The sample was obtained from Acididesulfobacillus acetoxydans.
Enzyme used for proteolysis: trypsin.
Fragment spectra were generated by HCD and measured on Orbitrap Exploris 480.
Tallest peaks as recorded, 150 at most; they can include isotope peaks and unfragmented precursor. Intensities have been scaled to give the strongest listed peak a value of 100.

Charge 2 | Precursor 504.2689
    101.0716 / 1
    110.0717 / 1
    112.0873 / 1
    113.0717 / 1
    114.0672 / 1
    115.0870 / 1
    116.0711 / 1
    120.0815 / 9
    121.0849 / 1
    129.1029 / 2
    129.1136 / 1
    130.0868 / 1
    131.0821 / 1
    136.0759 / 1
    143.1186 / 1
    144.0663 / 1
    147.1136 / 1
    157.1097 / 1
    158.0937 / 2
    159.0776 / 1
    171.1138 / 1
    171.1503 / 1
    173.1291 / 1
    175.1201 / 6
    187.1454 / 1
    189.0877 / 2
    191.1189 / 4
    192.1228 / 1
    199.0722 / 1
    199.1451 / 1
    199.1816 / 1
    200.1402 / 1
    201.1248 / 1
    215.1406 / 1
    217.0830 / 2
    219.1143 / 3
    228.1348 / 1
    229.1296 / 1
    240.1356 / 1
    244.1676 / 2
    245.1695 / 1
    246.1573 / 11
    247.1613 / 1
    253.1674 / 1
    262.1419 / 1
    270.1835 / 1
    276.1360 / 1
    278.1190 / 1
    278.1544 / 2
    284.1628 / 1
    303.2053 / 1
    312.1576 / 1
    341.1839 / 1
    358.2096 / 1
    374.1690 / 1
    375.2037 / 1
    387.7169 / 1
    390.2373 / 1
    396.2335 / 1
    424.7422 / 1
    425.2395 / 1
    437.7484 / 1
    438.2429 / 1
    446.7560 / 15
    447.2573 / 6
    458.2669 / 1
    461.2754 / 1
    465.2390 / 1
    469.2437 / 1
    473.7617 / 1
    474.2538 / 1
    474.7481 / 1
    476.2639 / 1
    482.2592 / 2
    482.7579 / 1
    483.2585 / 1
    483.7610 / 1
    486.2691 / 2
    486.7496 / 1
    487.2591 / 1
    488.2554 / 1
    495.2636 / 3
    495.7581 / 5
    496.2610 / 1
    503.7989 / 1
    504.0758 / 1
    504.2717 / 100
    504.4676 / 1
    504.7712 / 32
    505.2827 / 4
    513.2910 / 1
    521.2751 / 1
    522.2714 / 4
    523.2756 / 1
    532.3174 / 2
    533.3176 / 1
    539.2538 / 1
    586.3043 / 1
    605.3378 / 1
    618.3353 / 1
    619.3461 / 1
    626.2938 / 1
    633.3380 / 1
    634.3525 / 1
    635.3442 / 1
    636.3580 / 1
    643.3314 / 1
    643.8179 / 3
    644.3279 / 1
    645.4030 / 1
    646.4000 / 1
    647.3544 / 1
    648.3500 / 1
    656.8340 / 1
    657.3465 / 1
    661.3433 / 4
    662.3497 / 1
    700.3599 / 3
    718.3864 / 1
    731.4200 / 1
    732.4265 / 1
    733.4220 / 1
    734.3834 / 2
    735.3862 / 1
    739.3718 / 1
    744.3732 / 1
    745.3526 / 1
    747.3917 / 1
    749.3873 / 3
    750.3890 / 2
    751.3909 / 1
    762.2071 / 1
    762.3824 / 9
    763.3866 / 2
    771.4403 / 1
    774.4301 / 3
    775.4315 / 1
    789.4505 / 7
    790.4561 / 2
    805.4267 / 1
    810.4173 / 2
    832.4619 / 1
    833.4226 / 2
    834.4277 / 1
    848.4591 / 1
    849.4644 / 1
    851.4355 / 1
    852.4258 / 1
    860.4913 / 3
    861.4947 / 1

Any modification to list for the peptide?
Modifications to report: none.

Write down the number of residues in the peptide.
Residues: 8.

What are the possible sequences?
DTLRFEAR
Probability: 0.99

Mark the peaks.
* 175.1201 = y1 +R
* 246.1573 = y2 +A
* 375.2037 = y3 +E
* 522.2714 = y4 +F
* 396.2335 = y6++ +LR
* 446.7560 = y7++ +T
* 217.0830 = b2 +DT
* 486.2691 = b4 +LR
* 633.3380 = b5 +F
* 762.3824 = b6 +E
* 833.4226 = b7 +A
* 157.1097 = y1-H2O
* 158.0937 = y1-NH3
* 229.1296 = y2-NH3
* 661.3433 = y5-NH3
* 774.4301 = y6-NH3
* 387.7169 = y6-NH3++
* 437.7484 = y7-H2O++
* 438.2429 = y7-NH3++
* 199.0722 = b2-H2O
* 312.1576 = b3-H2O
* 469.2437 = b4-NH3
* 744.3732 = b6-H2O
* 745.3526 = b6-NH3
* 189.0877 = a2
* 734.3834 = a6
* 805.4267 = a7
* 495.2636 = precursor-H2O++
* 495.7581 = precursor-NH3++
* 504.2717 = precursor++
* 187.1454 = int. TL-CO
* 215.1406 = int. TL
* 112.0873 = immonium R-NH3
* 120.0815 = immonium F
* 129.1136 = immonium R
* 121.0849 = immonium F M+1
* 247.1613 = y2 M+1
* 447.2573 = y7++ M+1
* 496.2610 = precursor-NH3++ M+1
* 504.7712 = precursor++ M+1
* 523.2756 = y4 M+1
* 662.3497 = y5-NH3 M+1
* 735.3862 = a6 M+1
* 763.3866 = b6 M+1
* 775.4315 = y6-NH3 M+1
* 834.4277 = b7 M+1

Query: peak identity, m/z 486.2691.
The signal at m/z 486.2691 is annotated b4: the first 4 residues (DTLR), charge 1+.